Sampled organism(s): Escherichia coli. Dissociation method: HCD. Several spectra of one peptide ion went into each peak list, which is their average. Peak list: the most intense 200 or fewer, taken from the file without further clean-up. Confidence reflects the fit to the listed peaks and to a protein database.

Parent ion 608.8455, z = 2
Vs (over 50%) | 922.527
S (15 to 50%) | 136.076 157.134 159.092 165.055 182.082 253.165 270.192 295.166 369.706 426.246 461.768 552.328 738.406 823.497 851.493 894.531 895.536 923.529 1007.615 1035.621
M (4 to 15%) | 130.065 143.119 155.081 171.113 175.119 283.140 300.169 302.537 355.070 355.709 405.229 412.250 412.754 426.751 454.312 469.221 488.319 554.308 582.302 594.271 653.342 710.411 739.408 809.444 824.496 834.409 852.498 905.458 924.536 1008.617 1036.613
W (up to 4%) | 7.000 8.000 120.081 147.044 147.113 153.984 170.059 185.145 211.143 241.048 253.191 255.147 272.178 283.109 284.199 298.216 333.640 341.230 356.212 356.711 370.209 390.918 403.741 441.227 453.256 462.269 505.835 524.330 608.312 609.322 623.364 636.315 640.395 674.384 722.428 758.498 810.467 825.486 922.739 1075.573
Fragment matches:
- imm. Y, 136.076
- int. PG, 155.081
- imm. W, 159.092
- y1, 182.082
- b2-NH3, 253.165
- b2, 270.192
- int. WI-CO, 272.178
- int. PGQ, 283.140
- y2, 295.166
- int. IAI, 298.216
- int. WI, 300.169
- b6++, 369.706
- b6++ 13C, 370.209
- b7++, 426.246
- b7++ 13C, 426.751
- b8-NH3++, 453.256
- b8++, 461.768
- b8++ 13C, 462.269
- int. PGQW, 469.221
- a5, 524.330
- b5, 552.328
- int. PGQWI, 582.302
- int. PGQWIA, 653.342
- a6, 710.411
- b6, 738.406
- b6 13C, 739.408
- a7, 823.497
- a7 13C, 824.496
- a7 13C2, 825.486
- b7, 851.493
- b7 13C, 852.498
- a8, 894.531
- a8 13C, 895.536
- b8, 922.527
- b8 13C, 923.529
- b8 13C2, 924.536
- a9, 1007.615
- a9 13C, 1008.617
- b9, 1035.621
- b9 13C, 1036.613
Shortlist:
  IRPGQWIAIY (almost certain)
PTMs: none; Calculated mass: 1215.6764 Da; Share of listed intensity explained: 72%; Bonds covered: 6 of 9; Source protein: Alcohol dehydrogenase, propanol-preferring (adhP, P39451); Protein positions: 159-168; Taxon: Escherichia coli; Order taken from the database: I1-R2, P3-Q5